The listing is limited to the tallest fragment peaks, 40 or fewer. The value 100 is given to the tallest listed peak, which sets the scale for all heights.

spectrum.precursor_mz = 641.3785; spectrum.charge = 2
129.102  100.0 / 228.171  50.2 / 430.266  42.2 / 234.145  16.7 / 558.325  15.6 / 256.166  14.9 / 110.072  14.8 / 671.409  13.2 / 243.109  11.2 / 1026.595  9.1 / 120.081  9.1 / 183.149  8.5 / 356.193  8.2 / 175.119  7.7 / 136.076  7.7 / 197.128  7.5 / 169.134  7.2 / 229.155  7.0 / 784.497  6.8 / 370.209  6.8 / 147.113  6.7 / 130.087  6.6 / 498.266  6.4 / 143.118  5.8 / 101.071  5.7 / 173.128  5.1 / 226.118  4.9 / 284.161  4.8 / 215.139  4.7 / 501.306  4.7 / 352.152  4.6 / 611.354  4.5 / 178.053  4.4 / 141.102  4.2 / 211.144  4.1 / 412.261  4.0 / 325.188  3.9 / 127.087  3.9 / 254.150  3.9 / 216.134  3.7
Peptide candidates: {"(cam)-VVNQLLGAPVSK": "70%"}
Fragment annotation: {"Imm-Q": 101.071, "a1+": 129.102, "y1-NH3+": 130.087, "y1+": 147.113, "internal PV-CO": 169.134, "internal PV": 197.128, "y2-H2O+": 216.134, "internal GAP": 226.118, "a2+": 228.171, "y2+": 234.145, "internal NQ": 243.109, "b2+": 256.166, "internal PVS": 284.161, "internal GAPV": 325.188, "internal NQL": 356.193, "b3+": 370.209, "y4+": 430.266, "b4+": 498.266, "y5+": 501.306, "y6+": 558.325, "b5+": 611.354, "y7+": 671.409, "y8+": 784.497, "y10+": 1026.595}

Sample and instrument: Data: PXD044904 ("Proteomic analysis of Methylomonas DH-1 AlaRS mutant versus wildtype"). Sampled organism(s): Methylomonas sp. Experimental condition: strain: DH-1; material: cells; medium: nitrate mineral salts medium with 20% methane. The proteins had been digested by trypsin. Spectra from Q Exactive Plus, fragmentation method HCD.